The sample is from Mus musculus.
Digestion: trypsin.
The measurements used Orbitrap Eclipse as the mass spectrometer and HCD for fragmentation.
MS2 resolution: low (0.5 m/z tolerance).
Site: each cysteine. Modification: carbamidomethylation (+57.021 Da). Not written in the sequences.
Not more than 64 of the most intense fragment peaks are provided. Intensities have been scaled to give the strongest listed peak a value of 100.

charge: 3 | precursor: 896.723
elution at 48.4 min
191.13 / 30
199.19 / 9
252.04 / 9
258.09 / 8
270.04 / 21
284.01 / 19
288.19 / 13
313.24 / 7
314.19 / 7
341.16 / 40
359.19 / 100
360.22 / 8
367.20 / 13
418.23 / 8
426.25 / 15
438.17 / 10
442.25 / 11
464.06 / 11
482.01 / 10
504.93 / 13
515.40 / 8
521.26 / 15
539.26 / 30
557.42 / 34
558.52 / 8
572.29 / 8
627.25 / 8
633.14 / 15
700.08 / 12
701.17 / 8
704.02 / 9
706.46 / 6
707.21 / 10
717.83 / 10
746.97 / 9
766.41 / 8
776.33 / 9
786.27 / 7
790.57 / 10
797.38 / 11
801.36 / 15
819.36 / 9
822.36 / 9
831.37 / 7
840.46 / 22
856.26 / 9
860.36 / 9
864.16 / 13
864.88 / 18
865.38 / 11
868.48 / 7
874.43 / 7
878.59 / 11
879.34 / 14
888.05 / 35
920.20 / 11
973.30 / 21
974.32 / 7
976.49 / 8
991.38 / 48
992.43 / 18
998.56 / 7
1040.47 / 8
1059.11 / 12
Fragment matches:
191.13 y2
557.42 y6
840.46 y9
998.56 y11
288.19 b3
776.33 b7
991.38 b10
717.83 b15²⁺
442.25 y5-H2O
539.26 y6-H2O
341.16 b4-H2O
359.19 y4 or b4
973.30 b10-H2O or b21²⁺
558.52 y6 M+1
992.43 b10 M+1
Proposed peptides:
- ATDAPCCSGAPSTGTAGQTGPGEPTPATA | probable, 90%
Modified residues: only the fixed ones | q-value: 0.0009 | Protein match: Alpha-taxilin (Txlna, Q6PAM1) | Residues whose order the peaks leave open: A1-D3, A4-C7, S8-A10, P11-T15, A16-Q18, T19-G20, P21-E23, P24-A27, T28-A29